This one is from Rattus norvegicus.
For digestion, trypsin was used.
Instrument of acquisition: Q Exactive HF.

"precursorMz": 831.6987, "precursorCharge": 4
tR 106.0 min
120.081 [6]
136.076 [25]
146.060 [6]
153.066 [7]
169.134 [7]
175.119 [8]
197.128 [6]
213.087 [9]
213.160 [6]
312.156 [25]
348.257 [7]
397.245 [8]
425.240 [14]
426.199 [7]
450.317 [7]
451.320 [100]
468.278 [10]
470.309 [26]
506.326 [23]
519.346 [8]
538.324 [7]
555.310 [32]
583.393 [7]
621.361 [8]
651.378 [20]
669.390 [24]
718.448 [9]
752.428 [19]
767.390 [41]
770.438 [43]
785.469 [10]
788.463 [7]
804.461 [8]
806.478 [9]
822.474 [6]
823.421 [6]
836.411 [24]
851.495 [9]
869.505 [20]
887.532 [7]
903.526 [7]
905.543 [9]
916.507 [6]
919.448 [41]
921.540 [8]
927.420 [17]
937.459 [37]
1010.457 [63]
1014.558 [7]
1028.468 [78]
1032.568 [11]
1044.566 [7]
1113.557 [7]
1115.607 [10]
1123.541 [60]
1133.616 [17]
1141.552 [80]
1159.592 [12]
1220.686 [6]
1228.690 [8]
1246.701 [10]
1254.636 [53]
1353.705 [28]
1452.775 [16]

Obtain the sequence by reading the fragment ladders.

The precursor at m/z 831.6987 with charge 4+ has a neutral mass of 3322.766 Da.

y series from the C-terminal end, starting value H2O + H+ (19.018):
y1 451.320: +432.302 = K(+304.21)
y ion 669.390: +218.070 = a gap (could be A + M(+15.99), or M + S, in either order)
y ion 770.438: +101.048 = T
y ion 869.505: +99.067 = V
y ion 1032.568: +163.063 = Y
y ion 1133.616: +101.048 = T
y ion 1246.701: +113.085 = L/I
Subtracting the last y ion from MH+: 2077.07 = a gap of unknown composition

b ions: N-terminus first, starting mass one proton (1.007):
b1 468.278: +467.271 = Y with the terminal +304.21
b2 555.310: +87.032 = S
b4 767.390: +212.080 = a gap (could be D + P, in either order)
b5 927.420: +160.030 = C(+57.02)
b6 1028.468: +101.048 = T
b7 1141.552: +113.084 = L/I
b8 1254.636: +113.084 = L/I
b9 1353.705: +99.069 = V
b10 1452.775: +99.070 = V

From b 1452.775, y 1246.701 and the neutral mass: 625.30 = a gap of unknown composition

These singly charged ions give only part of the sequence: (tmtpro)-YS<212.080>C(cam)TLLVV<625.30>LTYVT<218.070>K(tmtpro). L = Leu or Ile.

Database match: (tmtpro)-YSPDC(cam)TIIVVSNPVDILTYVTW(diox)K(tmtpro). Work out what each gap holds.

PD weighs 212.080, for the gap of 212.080.
SNPVDI weighs 625.307, for the gap of 625.30.
W(diox) weighs 218.069, for the gap of 218.070.
Peptide mass: 3322.766 Da (calculated).

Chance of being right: 90%
Labelled peaks:
ion	m/z
immonium Y	136.08
PV-CO internal	169.13
PV internal	197.13
PD internal	213.09
IV internal	213.16
PVD internal	312.16
PVDI internal	425.24
NPVD internal	426.20
y1	451.32
b1	468.28
PVDIL internal	538.32
b2	555.31
y2-H2O	651.38
y2	669.39
y3-H2O	752.43
b4	767.39
y3	770.44
y4-H2O	851.50
y4	869.51
b5	927.42
b6-H2O	1010.46
y5-H2O	1014.56
b6	1028.47
y5	1032.57
a7	1113.56
y6-H2O	1115.61
b7-H2O	1123.54
y6	1133.62
b7	1141.55
y7-H2O	1228.69
y7	1246.70
b8	1254.64
b9	1353.71
b10	1452.78